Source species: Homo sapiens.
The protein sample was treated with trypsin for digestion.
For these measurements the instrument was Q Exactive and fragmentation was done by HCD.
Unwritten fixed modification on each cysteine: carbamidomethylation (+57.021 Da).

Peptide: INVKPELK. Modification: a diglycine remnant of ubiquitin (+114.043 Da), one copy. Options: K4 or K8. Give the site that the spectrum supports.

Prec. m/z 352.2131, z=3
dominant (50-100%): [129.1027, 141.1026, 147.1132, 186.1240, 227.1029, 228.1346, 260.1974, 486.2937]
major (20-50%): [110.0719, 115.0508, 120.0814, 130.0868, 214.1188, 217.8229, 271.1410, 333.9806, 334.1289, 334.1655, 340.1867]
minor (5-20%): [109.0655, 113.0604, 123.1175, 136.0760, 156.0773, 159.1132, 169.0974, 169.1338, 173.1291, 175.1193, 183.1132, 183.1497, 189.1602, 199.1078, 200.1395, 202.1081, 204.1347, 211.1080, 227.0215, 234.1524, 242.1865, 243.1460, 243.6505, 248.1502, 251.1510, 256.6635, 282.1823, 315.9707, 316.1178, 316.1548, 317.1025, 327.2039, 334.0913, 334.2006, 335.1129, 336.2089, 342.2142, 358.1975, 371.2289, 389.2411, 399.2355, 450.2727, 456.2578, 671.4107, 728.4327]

What is seen for y1 at 147.1132, y2 at 260.1974 and y4 at 486.2937 fits K4 and does not fit K8. The site is K4, that is, INVK[GG]PELK.

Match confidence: very strong, 99%
Peak assignments: [(147.1132, "y1"), (260.1974, "y2"), (389.2411, "y3"), (486.2937, "y4"), (243.6505, "y4²⁺"), (728.4327, "y5"), (228.1346, "b2"), (327.2039, "b3"), (129.1027, "y1-H2O"), (130.0868, "y1-NH3"), (242.1865, "y2-H2O"), (371.2289, "y3-H2O"), (211.1080, "b2-NH3"), (200.1395, "a2"), (340.1867, "internal PEL"), (456.2578, "internal NVK[GG]")]